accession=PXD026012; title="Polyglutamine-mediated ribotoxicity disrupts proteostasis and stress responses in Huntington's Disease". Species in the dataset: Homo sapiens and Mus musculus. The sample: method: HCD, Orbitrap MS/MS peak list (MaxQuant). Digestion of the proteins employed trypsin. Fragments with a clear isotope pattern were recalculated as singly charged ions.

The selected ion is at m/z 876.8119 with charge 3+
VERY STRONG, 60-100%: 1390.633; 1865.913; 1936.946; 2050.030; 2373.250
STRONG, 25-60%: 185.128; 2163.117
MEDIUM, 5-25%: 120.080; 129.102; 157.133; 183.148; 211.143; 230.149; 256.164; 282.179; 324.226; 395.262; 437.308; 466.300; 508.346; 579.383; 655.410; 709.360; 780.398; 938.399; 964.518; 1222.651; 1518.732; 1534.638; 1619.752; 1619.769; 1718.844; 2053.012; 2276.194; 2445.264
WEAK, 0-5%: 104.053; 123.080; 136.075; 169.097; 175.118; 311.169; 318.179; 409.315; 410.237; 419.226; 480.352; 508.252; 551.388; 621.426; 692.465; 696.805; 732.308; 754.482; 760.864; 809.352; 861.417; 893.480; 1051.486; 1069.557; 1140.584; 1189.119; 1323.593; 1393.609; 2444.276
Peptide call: none found
Neutral mass: 2627.414 Da